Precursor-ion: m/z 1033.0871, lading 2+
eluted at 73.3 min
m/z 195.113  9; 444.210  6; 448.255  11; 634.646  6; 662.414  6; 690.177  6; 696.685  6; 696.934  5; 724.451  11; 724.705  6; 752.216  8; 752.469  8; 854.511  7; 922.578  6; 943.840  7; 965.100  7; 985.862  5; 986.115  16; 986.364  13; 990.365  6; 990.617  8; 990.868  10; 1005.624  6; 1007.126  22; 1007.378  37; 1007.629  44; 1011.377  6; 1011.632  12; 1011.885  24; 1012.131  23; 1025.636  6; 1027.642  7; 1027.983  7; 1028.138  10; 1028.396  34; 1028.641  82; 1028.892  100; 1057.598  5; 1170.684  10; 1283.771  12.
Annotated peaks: 1057.598 (y9) | 1170.684 (y10 +L) | 1283.771 (y11 +I)
ID: LNDPQTIILLQQLLESAR
Estimated probability: 60%
Could also be: other (prob. 40%)
Neutral mass: 2064.160 Da

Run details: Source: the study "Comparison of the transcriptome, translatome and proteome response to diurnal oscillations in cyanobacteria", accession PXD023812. The sample under study is from Synechocystis sp. PCC 6803 substr. GT-I. Sample conditions: strain: PCC 6803 substrain GT-I; material: cells; medium: BG-11; setting: turbidostat photobioreactor, artificial day-night light regime, 7% CO2. The proteins had been digested by trypsin. Mass spectrometer Q Exactive HF, fragmentation HCD.